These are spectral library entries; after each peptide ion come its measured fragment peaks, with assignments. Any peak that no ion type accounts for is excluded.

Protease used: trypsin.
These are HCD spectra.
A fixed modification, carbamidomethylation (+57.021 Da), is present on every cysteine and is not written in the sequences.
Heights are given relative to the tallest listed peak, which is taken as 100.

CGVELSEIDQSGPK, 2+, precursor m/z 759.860
960.462 : 100% (y9); 317.128 : 64% (b3); 1202.587 : 61% (y11); 1073.545 : 55% (y10); 218.059 : 36% (b2)
446.170 : 27% (b4); 873.430 : 25% (y8); 289.133 : 22% (a3); 631.304 : 20% (y6); 744.388 : 19% (y7)
1184.577 : 14% (y11-H2O); 516.277 : 13% (y5); 388.219 : 12% (y4); 1301.656 : 8% (y12); 301.187 : 8% (y3)
531.259 : 7% (a5); 750.853 : 6% (prec-H2O++); 559.254 : 6% (b5); 229.118 : 6% (internal VE); 418.175 : 6% (a4)
133.043 : 5% (a1); 942.452 : 5% (y9-H2O); 428.160 : 5% (b4-H2O); 286.139 : 4% (internal GVE); 1358.676 : 4% (y13)
499.250 : 4% (y5-NH3); 244.165 : 4% (y2); 190.064 : 4% (a2); 1055.536 : 3% (y10-H2O); 855.419 : 3% (y8-H2O)
129.102 : 3% (y1-H2O); 399.223 : 3% (internal GVEL); 157.097 : 2% (internal GV); 646.285 : 2% (b6); 498.266 : 2% (y5-H2O)
342.202 : 2% (internal VEL); 628.275 : 2% (b6-H2O); 243.134 : 2% (internal EL); 201.123 : 2% (internal LS); 215.139 : 2% (internal EL-CO)
Posterior probability: 0.99

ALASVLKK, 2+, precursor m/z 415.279
157.134 : 100% (a2); 645.429 : 76% (y6); 185.128 : 44% (b2); 129.102 : 29% (y1-H2O); 574.392 : 25% (y5)
242.186 : 17% (internal LK); 275.208 : 16% (y2); 240.134 : 15% (internal ASV-H2O); 258.145 : 15% (internal ASV); 131.081 : 12% (internal AS-CO)
388.292 : 11% (y3); 147.113 : 11% (y1); 371.229 : 10% (internal LASV); 159.076 : 6% (internal AS); 379.760 : 6% (y7++)
627.419 : 6% (y6-H2O); 487.360 : 6% (y4); 758.513 : 5% (y7); 323.218 : 5% (y6++); 130.086 : 4% (y1-NH3)
256.165 : 4% (b3); 257.197 : 3% (y2-H2O); 187.108 : 3% (internal SV); 300.192 : 3% (internal SVL); 287.700 : 2% (y5++)
325.187 : 2% (b4-H2O)
Posterior probability: 0.98